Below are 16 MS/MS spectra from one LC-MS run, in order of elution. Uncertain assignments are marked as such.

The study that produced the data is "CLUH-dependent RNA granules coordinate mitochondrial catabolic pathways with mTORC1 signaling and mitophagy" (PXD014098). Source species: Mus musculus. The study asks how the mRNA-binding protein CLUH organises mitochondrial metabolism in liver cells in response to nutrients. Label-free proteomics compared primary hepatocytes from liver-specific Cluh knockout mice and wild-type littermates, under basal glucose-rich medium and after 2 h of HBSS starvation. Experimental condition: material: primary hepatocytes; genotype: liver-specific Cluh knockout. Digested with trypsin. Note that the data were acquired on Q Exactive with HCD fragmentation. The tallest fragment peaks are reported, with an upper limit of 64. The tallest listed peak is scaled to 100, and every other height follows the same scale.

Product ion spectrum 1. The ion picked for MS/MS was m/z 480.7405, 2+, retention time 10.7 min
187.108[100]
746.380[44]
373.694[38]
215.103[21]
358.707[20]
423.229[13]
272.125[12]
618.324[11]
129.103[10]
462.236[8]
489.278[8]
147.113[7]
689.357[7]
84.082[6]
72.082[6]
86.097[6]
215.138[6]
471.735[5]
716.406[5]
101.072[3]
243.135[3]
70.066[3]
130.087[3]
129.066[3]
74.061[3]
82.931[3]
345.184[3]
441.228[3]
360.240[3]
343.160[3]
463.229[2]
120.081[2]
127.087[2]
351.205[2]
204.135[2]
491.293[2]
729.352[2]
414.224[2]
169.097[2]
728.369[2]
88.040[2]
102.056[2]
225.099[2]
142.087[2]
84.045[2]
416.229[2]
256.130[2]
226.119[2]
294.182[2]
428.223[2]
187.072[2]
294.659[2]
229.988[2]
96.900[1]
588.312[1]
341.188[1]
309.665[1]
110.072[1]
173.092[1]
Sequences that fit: {"DVGAEERGK": "confident"}
Ions assigned: {"V immonium": 72.08, "E-H2O immonium": 84.05, "K-NH3 immonium": 84.08, "a1": 88.04, "internal-GA-CO": 101.07, "E immonium": 102.06, "internal-GA": 129.07, "y1-H2O": 129.10, "y1-NH3": 130.09, "y1": 147.11, "a2": 187.11, "y2": 204.14, "b2": 215.10, "b3": 272.13, "y5++": 309.67, "b4": 343.16, "y6++": 345.18, "y3": 360.24, "y7++": 373.69, "y8-H2O++": 414.22, "y8++": 423.23, "precursor-H2O++": 471.74, "y4": 489.28, "y5": 618.32, "y6": 689.36, "y7-H2O": 728.37, "y7-NH3": 729.35, "y7": 746.38}

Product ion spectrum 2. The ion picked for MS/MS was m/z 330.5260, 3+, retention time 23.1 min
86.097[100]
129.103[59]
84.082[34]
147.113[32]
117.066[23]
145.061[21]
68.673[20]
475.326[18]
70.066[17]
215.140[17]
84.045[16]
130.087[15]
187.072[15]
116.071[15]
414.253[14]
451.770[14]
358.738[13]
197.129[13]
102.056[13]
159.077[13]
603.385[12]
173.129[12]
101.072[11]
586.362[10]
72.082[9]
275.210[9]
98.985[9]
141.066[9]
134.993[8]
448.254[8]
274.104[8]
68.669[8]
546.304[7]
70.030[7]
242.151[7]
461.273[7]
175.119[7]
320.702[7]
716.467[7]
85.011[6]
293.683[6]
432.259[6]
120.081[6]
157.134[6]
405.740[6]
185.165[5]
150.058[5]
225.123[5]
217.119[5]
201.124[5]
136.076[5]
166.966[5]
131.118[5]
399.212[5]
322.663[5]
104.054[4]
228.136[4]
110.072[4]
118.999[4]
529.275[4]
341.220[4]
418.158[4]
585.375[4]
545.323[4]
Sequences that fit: {"SGEIQSLKK": "confident"}
Ions assigned: {"E-H2O immonium": 84.05, "K-NH3 immonium": 84.08, "L/I immonium": 86.10, "Q immonium": 101.07, "E immonium": 102.06, "a2": 117.07, "y1-H2O": 129.10, "y1-NH3": 130.09, "b2": 145.06, "y1": 147.11, "b3": 274.10, "y2": 275.21, "y5-NH3++": 293.68, "y6++": 358.74, "y7-H2O++": 414.25, "y8++": 451.77, "y4": 475.33, "y5-H2O": 585.38, "y5-NH3": 586.36, "y5": 603.39, "y6": 716.47}

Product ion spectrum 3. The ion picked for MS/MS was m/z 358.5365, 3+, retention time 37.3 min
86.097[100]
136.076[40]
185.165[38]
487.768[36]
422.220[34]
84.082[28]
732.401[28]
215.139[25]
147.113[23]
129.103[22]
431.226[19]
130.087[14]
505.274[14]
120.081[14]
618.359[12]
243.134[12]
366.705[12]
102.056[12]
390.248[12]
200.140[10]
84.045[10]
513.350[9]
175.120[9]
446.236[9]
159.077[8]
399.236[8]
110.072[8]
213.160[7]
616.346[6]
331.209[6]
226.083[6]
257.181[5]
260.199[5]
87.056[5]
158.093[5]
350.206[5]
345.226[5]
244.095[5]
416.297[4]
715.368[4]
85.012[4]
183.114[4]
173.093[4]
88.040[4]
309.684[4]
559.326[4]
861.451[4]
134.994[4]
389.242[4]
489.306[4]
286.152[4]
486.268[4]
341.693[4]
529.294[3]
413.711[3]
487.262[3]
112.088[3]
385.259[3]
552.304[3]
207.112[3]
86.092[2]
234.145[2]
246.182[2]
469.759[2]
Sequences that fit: {"VLENLDRSK": "confident"}
Ions assigned: {"E-H2O immonium": 84.05, "K-NH3 immonium": 84.08, "L/I immonium": 86.10, "N immonium": 87.06, "D immonium": 88.04, "E immonium": 102.06, "R-NH3 immonium": 112.09, "y1-H2O": 129.10, "y1-NH3": 130.09, "y1": 147.11, "a2": 185.17, "b2": 213.16, "internal-LE-CO": 215.14, "internal-EN-H2O": 226.08, "y2": 234.15, "internal-LE": 243.13, "internal-EN": 244.10, "y5++": 309.68, "y6++": 366.71, "y3": 390.25, "y7-H2O++": 422.22, "y7++": 431.23, "y4-H2O": 487.26, "y8++": 487.77, "y4": 505.27, "b5-NH3": 552.30, "y5": 618.36, "y6": 732.40, "y7": 861.45}

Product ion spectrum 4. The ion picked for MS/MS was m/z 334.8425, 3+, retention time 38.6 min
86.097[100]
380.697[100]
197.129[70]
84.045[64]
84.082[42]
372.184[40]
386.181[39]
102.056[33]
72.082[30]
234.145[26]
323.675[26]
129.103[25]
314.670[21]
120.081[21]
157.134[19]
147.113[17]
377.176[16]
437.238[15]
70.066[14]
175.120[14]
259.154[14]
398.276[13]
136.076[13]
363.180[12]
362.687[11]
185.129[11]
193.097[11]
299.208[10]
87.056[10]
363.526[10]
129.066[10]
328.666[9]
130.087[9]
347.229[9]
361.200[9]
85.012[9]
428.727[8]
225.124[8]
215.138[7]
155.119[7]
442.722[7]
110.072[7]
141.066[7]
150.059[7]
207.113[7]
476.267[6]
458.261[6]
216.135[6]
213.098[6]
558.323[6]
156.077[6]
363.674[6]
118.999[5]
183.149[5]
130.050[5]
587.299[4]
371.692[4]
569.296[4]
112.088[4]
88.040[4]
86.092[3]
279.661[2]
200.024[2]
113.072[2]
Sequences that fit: {"ELNERWR": "confident"}
Ions assigned: {"E-H2O immonium": 84.05, "L/I immonium": 86.10, "N immonium": 87.06, "a1": 102.06, "R-NH3 immonium": 112.09, "y1": 175.12, "a2": 215.14, "b2-H2O": 225.12, "y3++": 259.15, "y4-H2O++": 314.67, "y4++": 323.68, "y2": 361.20, "y5-H2O++": 371.69, "y5-NH3++": 372.18, "y5++": 380.70, "y6-NH3++": 428.73, "y6++": 437.24}

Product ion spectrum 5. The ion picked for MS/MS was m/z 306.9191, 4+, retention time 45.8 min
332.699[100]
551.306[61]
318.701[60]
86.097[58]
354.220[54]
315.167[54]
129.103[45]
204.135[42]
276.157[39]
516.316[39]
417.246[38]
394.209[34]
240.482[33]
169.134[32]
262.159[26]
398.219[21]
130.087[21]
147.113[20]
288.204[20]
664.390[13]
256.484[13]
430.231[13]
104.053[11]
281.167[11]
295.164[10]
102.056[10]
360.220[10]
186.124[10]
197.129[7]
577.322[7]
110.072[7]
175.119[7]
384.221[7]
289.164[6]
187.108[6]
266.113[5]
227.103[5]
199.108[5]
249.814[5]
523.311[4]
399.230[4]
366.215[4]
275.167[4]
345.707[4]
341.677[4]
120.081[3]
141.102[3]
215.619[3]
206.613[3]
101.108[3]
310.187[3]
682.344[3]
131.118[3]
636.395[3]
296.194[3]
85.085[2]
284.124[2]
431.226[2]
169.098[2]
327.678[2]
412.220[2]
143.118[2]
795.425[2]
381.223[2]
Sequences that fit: {"GSRLHLMPEGK": "confident"}
Ions assigned: {"L/I immonium": 86.10, "K immonium": 101.11, "E immonium": 102.06, "M immonium": 104.05, "H immonium": 110.07, "y1-H2O": 129.10, "y1-NH3": 130.09, "y1": 147.11, "y2-H2O": 186.12, "y2-NH3": 187.11, "internal-PE-CO": 199.11, "y2": 204.14, "y4-H2O++": 206.61, "y4++": 215.62, "internal-PE": 227.10, "internal-PEG-H2O": 266.11, "b5++": 276.16, "internal-PEG": 284.12, "y3-H2O": 315.17, "b6++": 332.70, "b7++": 398.22, "y4-H2O": 412.22, "y4": 430.23, "a5": 523.31, "b5": 551.31, "a6": 636.40, "b6": 664.39, "b7": 795.43}

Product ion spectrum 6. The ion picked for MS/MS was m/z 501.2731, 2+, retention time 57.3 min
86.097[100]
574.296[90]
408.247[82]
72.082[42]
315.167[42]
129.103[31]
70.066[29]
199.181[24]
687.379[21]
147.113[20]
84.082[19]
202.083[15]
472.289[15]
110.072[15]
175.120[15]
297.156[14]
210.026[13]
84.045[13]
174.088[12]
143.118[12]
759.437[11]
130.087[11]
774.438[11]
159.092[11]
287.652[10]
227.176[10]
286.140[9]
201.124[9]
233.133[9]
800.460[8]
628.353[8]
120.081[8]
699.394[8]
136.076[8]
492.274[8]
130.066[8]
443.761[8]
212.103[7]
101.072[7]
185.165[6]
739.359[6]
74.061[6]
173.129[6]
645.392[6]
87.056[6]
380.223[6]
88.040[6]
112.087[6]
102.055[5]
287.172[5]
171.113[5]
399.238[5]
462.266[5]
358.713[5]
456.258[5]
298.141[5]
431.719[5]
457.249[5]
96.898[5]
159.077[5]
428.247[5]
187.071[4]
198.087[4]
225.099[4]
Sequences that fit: {"NSLLPNSRT": "fairly confident"}
Ions assigned: {"P immonium": 70.07, "T immonium": 74.06, "L/I immonium": 86.10, "a1": 87.06, "y1-H2O": 102.06, "R-NH3 immonium": 112.09, "internal-SL-CO": 173.13, "a2": 174.09, "internal-LL-CO": 199.18, "internal-SL": 201.12, "b2": 202.08, "internal-PN": 212.10, "internal-LL": 227.18, "a3": 287.17, "y5++": 287.65, "b3-H2O": 297.16, "b3-NH3": 298.14, "b3": 315.17, "b4": 428.25, "y5": 574.30, "y6": 687.38, "y7": 800.46}

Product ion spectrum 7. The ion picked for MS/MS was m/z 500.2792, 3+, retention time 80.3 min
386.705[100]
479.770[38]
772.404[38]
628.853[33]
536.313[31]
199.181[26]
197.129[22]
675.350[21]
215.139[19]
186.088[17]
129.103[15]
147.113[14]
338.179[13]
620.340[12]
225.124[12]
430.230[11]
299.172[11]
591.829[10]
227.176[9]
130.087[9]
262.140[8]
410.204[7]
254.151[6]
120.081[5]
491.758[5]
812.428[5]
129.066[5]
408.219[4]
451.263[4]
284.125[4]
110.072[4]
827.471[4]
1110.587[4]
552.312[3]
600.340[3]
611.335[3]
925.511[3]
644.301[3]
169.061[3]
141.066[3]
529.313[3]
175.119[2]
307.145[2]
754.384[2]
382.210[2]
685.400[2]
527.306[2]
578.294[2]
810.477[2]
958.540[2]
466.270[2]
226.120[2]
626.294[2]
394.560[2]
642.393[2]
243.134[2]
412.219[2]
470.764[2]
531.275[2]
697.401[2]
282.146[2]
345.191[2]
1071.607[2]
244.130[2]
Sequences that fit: {"ELGQIGTRLTPADK": "confident"}
Ions assigned: {"y1-H2O": 129.10, "y1-NH3": 130.09, "y1": 147.11, "a2": 215.14, "b2-H2O": 225.12, "b2": 243.13, "y2-H2O": 244.13, "y2": 262.14, "b3-H2O": 282.15, "internal-PAD": 284.13, "internal-LGQ": 299.17, "b4-H2O": 410.20, "y4-H2O": 412.22, "y4": 430.23, "y8++": 451.26, "y9-H2O++": 470.76, "y9++": 479.77, "y10-H2O++": 527.31, "y5": 531.28, "y10++": 536.31, "y11-NH3++": 591.83, "y11++": 600.34, "y12-NH3++": 620.34, "y12++": 628.85, "y13++": 685.40, "y9": 958.54, "y10": 1071.61}

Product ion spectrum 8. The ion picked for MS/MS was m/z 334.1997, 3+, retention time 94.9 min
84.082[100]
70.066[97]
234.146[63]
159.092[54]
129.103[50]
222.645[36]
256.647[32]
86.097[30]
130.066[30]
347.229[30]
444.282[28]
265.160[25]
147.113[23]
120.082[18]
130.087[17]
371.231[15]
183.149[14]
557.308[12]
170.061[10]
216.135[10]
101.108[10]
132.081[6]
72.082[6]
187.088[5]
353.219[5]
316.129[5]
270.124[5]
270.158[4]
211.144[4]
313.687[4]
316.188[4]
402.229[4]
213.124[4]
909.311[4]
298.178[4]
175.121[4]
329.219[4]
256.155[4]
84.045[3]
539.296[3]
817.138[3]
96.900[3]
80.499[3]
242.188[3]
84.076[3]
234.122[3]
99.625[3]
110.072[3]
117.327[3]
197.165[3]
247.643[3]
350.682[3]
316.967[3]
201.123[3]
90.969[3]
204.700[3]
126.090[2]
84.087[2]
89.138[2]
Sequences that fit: {"KLEWPLSK": "confident"}
Ions assigned: {"P immonium": 70.07, "E-H2O immonium": 84.05, "K-NH3 immonium": 84.08, "L/I immonium": 86.10, "a1": 101.11, "y1-H2O": 129.10, "y1-NH3": 130.09, "y1": 147.11, "W immonium": 159.09, "internal-PL-CO": 183.15, "internal-LS": 201.12, "internal-PL": 211.14, "y2-H2O": 216.14, "y4++": 222.65, "y2": 234.15, "b2": 242.19, "internal-PLS": 298.18, "internal-EW": 316.13, "y3-H2O": 329.22, "y3": 347.23, "b3-H2O": 353.22, "b3": 371.23, "y4": 444.28, "b4-H2O": 539.30, "b4": 557.31}

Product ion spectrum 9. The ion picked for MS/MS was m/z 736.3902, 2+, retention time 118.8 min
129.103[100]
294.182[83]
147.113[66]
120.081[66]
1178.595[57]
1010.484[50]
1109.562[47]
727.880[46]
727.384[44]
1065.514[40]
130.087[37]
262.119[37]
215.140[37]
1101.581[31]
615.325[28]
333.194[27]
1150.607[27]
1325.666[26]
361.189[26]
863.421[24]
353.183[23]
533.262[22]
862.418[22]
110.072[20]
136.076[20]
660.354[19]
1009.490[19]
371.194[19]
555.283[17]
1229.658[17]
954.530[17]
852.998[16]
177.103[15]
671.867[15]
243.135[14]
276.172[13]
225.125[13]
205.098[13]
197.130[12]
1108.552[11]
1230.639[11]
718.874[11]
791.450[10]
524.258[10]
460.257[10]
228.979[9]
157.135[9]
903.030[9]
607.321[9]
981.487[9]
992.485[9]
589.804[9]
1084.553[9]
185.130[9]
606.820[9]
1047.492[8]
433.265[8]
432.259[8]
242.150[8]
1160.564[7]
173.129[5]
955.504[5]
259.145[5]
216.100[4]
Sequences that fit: {"ELQFYRNNIFK": "confident"}
Ions assigned: {"F immonium": 120.08, "y1-H2O": 129.10, "y1-NH3": 130.09, "Y immonium": 136.08, "y1": 147.11, "a2": 215.14, "b2-H2O": 225.13, "internal-LQ": 242.15, "b2": 243.14, "y2-H2O": 276.17, "y2": 294.18, "b3-H2O": 353.18, "b3": 371.19, "b8-H2O++": 524.26, "b8++": 533.26, "b9++": 589.80, "y9-NH3++": 606.82, "y9-NH3++ iso1": 607.32, "y9++": 615.33, "y10++": 671.87, "precursor-H2O++": 727.38, "precursor-NH3++": 727.88, "y6": 791.45, "y7": 954.53, "b8-H2O": 1047.49, "b8": 1065.51, "y8-NH3": 1084.55, "y8": 1101.58, "a9": 1150.61, "b9": 1178.60, "y9": 1229.66, "b10": 1325.67}

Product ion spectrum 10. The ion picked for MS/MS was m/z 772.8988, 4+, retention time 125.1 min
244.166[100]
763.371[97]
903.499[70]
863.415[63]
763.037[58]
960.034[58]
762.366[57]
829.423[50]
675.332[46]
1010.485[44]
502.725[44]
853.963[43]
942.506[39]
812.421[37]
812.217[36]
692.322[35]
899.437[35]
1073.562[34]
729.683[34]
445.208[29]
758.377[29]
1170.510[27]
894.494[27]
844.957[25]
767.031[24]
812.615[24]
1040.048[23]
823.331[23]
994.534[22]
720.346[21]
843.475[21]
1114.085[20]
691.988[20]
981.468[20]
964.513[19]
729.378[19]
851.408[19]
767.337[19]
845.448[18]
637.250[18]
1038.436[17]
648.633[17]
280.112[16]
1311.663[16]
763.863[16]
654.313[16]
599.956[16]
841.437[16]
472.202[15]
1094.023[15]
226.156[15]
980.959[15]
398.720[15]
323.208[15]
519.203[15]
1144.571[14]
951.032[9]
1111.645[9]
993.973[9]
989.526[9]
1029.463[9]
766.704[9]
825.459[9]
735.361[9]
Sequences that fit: {"ENFKKPVPPKPEDLSVIC[Carbamidomethyl]FTSGTTGDPK": "fairly confident"}
Ions assigned: {"y2-H2O": 226.16, "y2": 244.17, "internal-PPK": 323.21, "y7": 675.33, "y14++": 735.36, "y8": 762.37, "b7-H2O": 825.46, "b7": 843.48, "b15-H2O++": 844.96, "b15-NH3++": 845.45, "b15++": 853.96, "y9": 863.42, "b16-H2O++": 894.49, "b16++": 903.50, "b17-H2O++": 951.03, "b17++": 960.03, "y10": 1010.49, "b18++": 1040.05, "y11": 1170.51}

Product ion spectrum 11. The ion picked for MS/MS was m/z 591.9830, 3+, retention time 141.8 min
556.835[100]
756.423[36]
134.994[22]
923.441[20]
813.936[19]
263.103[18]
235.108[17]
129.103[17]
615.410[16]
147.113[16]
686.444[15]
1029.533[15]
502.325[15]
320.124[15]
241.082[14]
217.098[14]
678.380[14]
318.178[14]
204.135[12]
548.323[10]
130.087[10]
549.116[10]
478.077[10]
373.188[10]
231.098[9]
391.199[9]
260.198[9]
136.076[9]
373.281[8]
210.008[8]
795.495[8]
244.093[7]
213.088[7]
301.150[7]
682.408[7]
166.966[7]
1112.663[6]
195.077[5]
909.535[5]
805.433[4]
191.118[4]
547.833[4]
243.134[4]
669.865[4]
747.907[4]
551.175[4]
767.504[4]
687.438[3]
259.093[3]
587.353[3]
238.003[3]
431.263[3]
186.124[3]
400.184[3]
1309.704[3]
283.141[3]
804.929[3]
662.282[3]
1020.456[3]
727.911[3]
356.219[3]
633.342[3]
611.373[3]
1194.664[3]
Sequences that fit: {"FDGVQDPRILMAINGK": "confident"}
Ions assigned: {"y1-H2O": 129.10, "y1-NH3": 130.09, "y1": 147.11, "y2-H2O": 186.12, "y2": 204.14, "internal-DP": 213.09, "a2": 235.11, "internal-QD": 244.09, "b2": 263.10, "y3-NH3": 301.15, "y3": 318.18, "b3": 320.12, "internal-DGVQ": 400.18, "y4": 431.26, "y10-NH3++": 548.32, "y10++": 556.84, "internal-PRILM": 611.37, "y6": 633.34, "b6": 662.28, "y12-NH3++": 669.87, "y12++": 678.38, "internal-PRILMA": 682.41, "y13++": 727.91, "y14-NH3++": 747.91, "y14++": 756.42, "y15-H2O++": 804.93, "y15-H2O++ iso1": 805.43, "y15++": 813.94, "y10": 1112.66}

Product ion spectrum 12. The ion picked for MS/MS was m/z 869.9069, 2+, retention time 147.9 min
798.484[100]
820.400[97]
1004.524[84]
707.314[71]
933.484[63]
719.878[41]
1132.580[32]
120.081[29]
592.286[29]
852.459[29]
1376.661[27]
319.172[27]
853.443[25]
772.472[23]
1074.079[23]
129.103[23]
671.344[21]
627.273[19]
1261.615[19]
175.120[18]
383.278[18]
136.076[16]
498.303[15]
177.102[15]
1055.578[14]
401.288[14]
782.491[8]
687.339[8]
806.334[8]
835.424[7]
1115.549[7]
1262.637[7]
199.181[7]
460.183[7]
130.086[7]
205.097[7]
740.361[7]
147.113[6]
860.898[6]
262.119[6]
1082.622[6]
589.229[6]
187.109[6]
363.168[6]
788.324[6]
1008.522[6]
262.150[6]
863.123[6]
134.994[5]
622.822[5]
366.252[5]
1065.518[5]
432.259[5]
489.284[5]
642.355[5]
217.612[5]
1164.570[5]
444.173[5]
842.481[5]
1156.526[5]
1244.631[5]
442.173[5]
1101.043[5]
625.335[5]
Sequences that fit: {"GFGTDEQAIIDC[Carbamidomethyl]LGSR": "confident"}
Ions assigned: {"F immonium": 120.08, "y1": 175.12, "a2": 177.10, "b2": 205.10, "b3": 262.12, "y2": 262.15, "y3": 319.17, "b4": 363.17, "y4": 432.26, "internal-DEQA": 444.17, "b5-H2O": 460.18, "b6-H2O": 589.23, "y5": 592.29, "y6": 707.31, "b8-H2O": 788.32, "b8": 806.33, "y7": 820.40, "precursor-H2O++": 860.90, "y8": 933.48, "y9": 1004.52, "y10-NH3": 1115.55, "y10": 1132.58, "y11": 1261.62, "y12": 1376.66}

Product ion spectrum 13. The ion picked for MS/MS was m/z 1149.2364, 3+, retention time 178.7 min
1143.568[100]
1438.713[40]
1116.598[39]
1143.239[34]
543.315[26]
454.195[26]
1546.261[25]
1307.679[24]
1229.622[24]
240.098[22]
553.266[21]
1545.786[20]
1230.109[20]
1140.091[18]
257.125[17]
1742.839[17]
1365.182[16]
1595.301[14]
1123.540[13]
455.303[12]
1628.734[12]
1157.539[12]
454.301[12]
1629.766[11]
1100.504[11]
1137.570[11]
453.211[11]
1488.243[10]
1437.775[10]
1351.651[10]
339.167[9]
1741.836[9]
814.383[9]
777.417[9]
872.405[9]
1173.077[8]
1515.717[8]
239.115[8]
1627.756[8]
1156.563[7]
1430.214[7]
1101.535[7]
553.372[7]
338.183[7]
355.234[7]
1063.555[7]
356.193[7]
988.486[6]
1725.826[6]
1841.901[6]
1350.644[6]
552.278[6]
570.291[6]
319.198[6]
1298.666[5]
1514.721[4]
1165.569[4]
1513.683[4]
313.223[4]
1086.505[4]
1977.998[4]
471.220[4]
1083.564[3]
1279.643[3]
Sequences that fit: {"QQVDVFDGVLVC[Carbamidomethyl]TGHHTDAHLPLESFPGIEK": "fairly confident"}
Ions assigned: {"b2-H2O": 239.12, "b2-NH3": 240.10, "b2": 257.13, "b3-H2O": 338.18, "b3-NH3": 339.17, "b3": 356.19, "b4-H2O": 453.21, "b4-NH3": 454.20, "b4": 471.22, "y5": 543.32, "b5-H2O": 552.28, "b5-NH3": 553.27, "b5": 570.29, "y7": 777.42, "b7-H2O": 814.38, "b9": 988.49, "b10-H2O": 1083.56, "b20-NH3++": 1100.50, "y10": 1116.60, "y20++": 1123.54, "precursor-H2O+++": 1143.24, "precursor-NH3+++": 1143.57, "b21-H2O++": 1156.56, "b21++": 1165.57, "y21++": 1173.08, "y22++": 1229.62, "y24-H2O++": 1298.67, "y24++": 1307.68, "y25++": 1365.18, "y26-NH3++": 1430.21, "y13": 1437.78, "y26++": 1438.71, "y27++": 1488.24, "y29++": 1595.30}

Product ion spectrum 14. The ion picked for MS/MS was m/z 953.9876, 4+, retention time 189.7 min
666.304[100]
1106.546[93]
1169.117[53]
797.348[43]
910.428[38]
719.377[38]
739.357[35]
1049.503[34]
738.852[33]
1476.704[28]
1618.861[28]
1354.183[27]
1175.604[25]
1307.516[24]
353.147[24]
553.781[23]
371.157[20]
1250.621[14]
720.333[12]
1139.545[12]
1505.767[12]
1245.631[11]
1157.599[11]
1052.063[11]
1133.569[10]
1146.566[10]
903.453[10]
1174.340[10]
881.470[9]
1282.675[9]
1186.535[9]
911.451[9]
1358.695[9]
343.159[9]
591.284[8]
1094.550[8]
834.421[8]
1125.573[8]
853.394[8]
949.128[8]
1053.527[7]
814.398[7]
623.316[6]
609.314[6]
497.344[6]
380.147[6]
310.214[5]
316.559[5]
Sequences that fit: {"EM[Oxidation]RSTVLSEPVLFLKPSTAYAPEGSPVLMPAYC[Carbamidomethyl]R": "fairly confident"}
Ions assigned: {"internal-PVL": 310.21, "internal-PEGS": 371.16, "y9++": 553.78, "internal-PSTAYA": 591.28, "b11++": 623.32, "y5": 666.30, "b6": 720.33, "y13++": 738.85, "y13++ iso1": 739.36, "y6": 797.35, "y7": 910.43, "b9": 1049.50, "b19++": 1052.06, "y9": 1106.55, "b10": 1146.57, "b21++": 1169.12, "b11": 1245.63, "y11": 1250.62, "b25++": 1354.18, "b12": 1358.70, "y13": 1476.70, "b13": 1505.77, "b14": 1618.86}

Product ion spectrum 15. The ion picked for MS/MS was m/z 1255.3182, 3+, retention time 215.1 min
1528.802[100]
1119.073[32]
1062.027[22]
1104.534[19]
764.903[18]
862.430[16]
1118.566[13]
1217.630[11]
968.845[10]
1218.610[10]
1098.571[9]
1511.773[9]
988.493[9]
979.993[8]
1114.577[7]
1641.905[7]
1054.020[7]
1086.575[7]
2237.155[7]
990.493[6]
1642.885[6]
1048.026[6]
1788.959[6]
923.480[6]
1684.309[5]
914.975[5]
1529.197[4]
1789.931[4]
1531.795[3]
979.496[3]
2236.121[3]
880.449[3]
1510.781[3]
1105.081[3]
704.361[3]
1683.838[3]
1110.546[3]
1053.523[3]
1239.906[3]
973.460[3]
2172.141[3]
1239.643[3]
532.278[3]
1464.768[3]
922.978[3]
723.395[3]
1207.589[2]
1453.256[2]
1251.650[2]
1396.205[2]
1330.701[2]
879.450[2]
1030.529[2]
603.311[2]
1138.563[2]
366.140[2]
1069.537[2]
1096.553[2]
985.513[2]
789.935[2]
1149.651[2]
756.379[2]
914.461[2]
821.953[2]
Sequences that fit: {"KLHM[Oxidation]VNFVEPVGLNYSMFIPTLLNQGTTAQQEK": "tentative", "KLHMVNFVEPVGLNYSM[Oxidation]FIPTLLNQGTTAQQEK": "tentative"}
The fragments leave the site open.
Ions assigned under the best match: {"y4": 532.28, "y5": 603.31, "y6": 704.36, "y14-NH3++": 756.38, "y14++": 764.90, "y8": 862.43, "b15++": 879.45, "b16-NH3++": 914.46, "b16++": 922.98, "b16++ iso1": 923.48, "y9-NH3": 973.46, "b17-H2O++": 979.50, "b17-NH3++": 979.99, "b17++": 988.49, "y9": 990.49, "b18-NH3++": 1053.52, "b18-NH3++ iso1": 1054.02, "b18++": 1062.03, "a9": 1086.58, "b9-H2O": 1096.55, "y10": 1104.53, "b9": 1114.58, "b19++": 1118.57, "b19++ iso1": 1119.07, "y11": 1217.63, "y22-H2O++": 1218.61, "y12": 1330.70, "y14-H2O": 1510.78, "y14-NH3": 1511.77, "y14": 1528.80, "y15": 1641.91, "y16": 1788.96, "b19-CH4SO": 2172.14, "b19": 2236.12}

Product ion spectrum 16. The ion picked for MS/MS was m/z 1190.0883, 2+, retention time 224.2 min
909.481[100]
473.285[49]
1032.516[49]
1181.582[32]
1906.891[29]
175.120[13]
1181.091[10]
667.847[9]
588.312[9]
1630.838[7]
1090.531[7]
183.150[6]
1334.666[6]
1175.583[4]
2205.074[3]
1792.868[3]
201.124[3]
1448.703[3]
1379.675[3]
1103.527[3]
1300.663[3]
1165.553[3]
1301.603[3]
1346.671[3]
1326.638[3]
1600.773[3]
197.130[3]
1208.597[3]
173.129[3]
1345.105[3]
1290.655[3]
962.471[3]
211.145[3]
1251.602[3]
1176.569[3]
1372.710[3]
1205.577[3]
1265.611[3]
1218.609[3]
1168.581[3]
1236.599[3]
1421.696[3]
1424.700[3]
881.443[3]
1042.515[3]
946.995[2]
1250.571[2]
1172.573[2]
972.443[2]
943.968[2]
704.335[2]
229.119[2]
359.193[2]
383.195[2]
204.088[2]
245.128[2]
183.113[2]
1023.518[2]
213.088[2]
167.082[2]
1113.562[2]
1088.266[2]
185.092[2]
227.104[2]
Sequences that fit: {"SLDMDGIIAEVRAQYEDIANR": "fairly confident"}
Ions assigned: {"a2": 173.13, "y1": 175.12, "b2-H2O": 183.11, "b2": 201.12, "internal-LD": 229.12, "y4": 473.29, "y5": 588.31, "y11++": 667.85, "y16++": 909.48, "y18-H2O++": 1023.52, "y18++": 1032.52, "precursor-H2O++": 1181.09, "precursor-NH3++": 1181.58, "b12": 1300.66, "y14-NH3": 1630.84, "b17": 1906.89, "b20": 2205.07}